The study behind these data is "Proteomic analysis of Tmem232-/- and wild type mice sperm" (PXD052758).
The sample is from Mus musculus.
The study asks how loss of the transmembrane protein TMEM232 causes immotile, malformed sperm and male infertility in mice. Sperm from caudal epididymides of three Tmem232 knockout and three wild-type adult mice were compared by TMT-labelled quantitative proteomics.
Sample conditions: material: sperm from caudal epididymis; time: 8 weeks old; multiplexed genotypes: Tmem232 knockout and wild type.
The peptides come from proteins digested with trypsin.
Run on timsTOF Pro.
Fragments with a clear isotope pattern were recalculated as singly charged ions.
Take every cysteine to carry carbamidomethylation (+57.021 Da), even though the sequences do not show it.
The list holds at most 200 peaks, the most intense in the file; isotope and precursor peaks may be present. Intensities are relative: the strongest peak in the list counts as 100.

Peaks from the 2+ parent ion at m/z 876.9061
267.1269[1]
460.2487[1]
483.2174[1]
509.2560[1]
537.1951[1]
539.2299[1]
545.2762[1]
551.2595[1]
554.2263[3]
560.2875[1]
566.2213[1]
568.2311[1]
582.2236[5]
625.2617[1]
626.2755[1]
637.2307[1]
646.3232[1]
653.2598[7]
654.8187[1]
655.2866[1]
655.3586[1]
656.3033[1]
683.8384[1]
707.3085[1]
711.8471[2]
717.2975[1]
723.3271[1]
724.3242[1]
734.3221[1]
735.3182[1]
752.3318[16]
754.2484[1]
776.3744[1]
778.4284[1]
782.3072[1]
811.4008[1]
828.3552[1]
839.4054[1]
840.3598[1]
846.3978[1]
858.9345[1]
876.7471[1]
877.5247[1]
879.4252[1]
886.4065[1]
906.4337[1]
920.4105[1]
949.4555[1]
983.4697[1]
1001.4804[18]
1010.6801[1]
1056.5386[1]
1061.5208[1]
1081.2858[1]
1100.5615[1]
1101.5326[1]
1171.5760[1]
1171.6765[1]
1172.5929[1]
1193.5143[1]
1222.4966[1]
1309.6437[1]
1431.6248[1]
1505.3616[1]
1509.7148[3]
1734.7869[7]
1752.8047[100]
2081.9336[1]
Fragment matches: 560.2875 y4+ | 776.3744 y6+ +SE | 1001.4804 y9+ +PAG | 1100.5615 y10+ +V | 1171.5760 y11+ +A | 654.8187 y12++ +H | 711.8471 y14++ +GG | 1509.7148 y15+ +S | 582.2236 b6+ | 653.2598 b7+ +A | 752.3318 b8+ +V | 920.4105 b10+ +PA | 1193.5143 b13+ +GSE | 1431.6248 b15+ +TH | 886.4065 y8-H2O+ | 983.4697 y9-H2O+ | 646.3232 y12-NH3++ | 734.3221 b8-H2O+ | 707.3085 b15-H2O++ | 1752.8047 p+
Best match: NESGGHAVPAGSETHFR
Match confidence: 90%
Next best: none found
Modified residues: none
Mass error: +0.1 ppm
Matched intensity: 82%
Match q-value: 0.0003
Organism: Mus musculus
Order taken from the database: N1-E2, P9-A10, S12-E13, T14-H15, F16-R17